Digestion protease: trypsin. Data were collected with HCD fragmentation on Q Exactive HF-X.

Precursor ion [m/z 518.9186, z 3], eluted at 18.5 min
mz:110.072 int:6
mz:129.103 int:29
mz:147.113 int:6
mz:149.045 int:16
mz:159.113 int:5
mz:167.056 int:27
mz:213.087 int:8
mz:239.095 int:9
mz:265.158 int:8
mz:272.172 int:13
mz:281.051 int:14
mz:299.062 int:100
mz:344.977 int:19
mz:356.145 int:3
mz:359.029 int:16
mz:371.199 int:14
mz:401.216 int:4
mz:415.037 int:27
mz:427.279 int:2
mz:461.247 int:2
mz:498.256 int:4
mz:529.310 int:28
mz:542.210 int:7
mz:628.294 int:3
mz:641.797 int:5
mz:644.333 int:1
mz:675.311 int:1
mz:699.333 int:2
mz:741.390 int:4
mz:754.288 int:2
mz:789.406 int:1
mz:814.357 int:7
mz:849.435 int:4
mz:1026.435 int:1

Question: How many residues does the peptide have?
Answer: Its length is 14 residues.

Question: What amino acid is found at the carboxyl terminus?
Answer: Lysine [K].

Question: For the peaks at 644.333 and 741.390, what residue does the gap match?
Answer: Peak-to-peak difference 97.057; matches proline (P), residue mass 97.053.

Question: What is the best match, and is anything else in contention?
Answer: SGKPEEADPDPREK
ID confidence: 99%
Competing matches: none

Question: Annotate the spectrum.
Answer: 129.103 y(1)-H2O, 147.113 y(1), 265.158 y(4)^2, 356.145 PEE internal, 371.199 y(6)^2, 529.310 y(4), 542.210 PEEAD internal, 628.294 b(6), 641.797 y(11)^2, 644.333 y(5), 699.333 b(7), 741.390 y(6), 814.357 b(8), 1026.435 b(10)

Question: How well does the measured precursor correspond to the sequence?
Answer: Using the theoretical m/z of 518.9180, one obtains an error of +1.2 ppm.

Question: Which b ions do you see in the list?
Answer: b6, b7, b8 and b10.

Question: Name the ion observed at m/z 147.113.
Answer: The ion at m/z 147.113 is y(1), corresponding to the last residue (K), charge 1+.

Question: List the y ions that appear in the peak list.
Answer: y1, y4, y5, y6 and y11.